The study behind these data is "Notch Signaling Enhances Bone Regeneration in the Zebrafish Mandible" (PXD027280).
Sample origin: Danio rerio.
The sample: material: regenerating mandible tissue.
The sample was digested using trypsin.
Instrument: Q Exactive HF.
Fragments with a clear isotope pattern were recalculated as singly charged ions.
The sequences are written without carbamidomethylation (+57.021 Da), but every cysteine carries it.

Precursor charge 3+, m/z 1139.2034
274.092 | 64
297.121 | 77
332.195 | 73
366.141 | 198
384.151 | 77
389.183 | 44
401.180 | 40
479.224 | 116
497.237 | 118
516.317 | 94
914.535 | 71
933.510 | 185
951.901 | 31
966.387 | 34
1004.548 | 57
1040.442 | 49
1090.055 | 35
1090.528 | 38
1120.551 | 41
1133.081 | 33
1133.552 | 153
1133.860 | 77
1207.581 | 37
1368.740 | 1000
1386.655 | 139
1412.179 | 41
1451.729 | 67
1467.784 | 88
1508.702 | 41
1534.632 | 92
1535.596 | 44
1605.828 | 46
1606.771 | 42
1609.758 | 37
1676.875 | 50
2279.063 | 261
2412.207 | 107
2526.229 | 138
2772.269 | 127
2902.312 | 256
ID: QANSLMDEDFSSSEAQAHVPEVEGILDLAGGAK (prob. 0.90)
Modifications: none; Intensity explained: 46%; Backbone bonds with an ion: 8 of 32; Species: Danio rerio; Observed mass: 3414.588 Da; Order not shown by the fragments: Q1-S4, M6-D9, S11-V19, P20-E23, G24-D27, L28-A29, G30-K33
Interpreted peaks:
332.195 y4
516.317 y6
914.535 y10
1368.740 y14
1133.081 y23^2+
2412.207 y24
2902.312 y28
401.180 b4
297.121 b3-NH3
384.151 b4-NH3
497.237 b5-NH3
966.387 b18-NH3^2+